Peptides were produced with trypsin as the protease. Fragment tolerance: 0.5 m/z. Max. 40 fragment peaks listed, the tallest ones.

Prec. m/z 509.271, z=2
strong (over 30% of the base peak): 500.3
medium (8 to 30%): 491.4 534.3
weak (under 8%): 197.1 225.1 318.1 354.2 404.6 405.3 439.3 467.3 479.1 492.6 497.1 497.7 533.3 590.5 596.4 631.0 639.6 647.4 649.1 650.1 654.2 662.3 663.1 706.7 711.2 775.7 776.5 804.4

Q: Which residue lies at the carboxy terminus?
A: That is lysine (K).

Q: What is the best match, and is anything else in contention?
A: QLELESYK[Label:13C(6)15N(2)]
Confidence: very high, 99%
Also possible: -

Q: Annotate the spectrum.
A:
- y3, 405.3
- y4, 534.3
- y5, 647.4
- y6, 776.5
- b3-17, 354.2
- b4-17, 467.3
- b5-17, 596.4
- parent-18^2, 500.3

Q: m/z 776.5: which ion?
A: Ion y6 is the peak at m/z 776.5: the last 6 residues (ELESYK), charge 1+.

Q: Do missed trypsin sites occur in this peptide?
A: Zero.